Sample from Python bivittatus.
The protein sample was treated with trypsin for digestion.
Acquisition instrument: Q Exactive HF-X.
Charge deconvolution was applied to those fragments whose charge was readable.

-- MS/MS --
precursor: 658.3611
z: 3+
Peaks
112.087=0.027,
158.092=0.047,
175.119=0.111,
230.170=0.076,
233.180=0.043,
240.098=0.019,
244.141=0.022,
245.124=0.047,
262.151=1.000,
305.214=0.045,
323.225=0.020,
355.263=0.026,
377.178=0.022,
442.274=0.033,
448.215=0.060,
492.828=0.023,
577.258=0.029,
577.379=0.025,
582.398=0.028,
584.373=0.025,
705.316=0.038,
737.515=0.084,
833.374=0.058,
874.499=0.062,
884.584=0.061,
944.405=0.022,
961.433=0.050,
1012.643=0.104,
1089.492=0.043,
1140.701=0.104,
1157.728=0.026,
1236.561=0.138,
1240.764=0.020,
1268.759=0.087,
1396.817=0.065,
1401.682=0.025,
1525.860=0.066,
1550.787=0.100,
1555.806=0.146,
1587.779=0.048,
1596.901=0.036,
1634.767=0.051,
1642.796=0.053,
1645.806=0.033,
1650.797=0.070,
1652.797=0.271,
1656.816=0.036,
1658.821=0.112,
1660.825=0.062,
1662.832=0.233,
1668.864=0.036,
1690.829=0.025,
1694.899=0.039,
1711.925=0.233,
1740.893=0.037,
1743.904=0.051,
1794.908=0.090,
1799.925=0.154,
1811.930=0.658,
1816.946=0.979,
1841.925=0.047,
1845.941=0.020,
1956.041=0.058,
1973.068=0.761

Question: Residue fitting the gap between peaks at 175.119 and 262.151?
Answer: The step is 87.032; serine (S) has residue mass 87.032 and matches it.

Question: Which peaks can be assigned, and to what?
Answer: {"175.119": "y_1", "262.151": "y_2", "377.178": "y_3", "448.215": "y_4", "577.258": "y_5", "705.316": "y_6", "833.374": "y_7", "961.433": "y_8", "1089.492": "y_9", "1236.561": "y_10", "737.515": "b_1", "884.584": "b_2", "1012.643": "b_3", "1140.701": "b_4", "1268.759": "b_5", "1396.817": "b_6", "1525.860": "b_7", "1596.901": "b_8", "1711.925": "b_9", "158.092": "y_1-NH3", "244.141": "y_2-H2O", "245.124": "y_2-NH3", "944.405": "y_8-NH3", "1694.899": "b_9-NH3", "1240.764": "a_5", "1973.068": "prec", "112.087": "imm. R-NH3", "305.214": "tag ion"}

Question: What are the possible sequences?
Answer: (+304.21)-K(+304.21)FQQQQEAN(+0.98)SR (very high)

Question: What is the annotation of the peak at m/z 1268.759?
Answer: m/z 1268.759 = b_5; the first 5 residues (KFQQQ), charge 1+.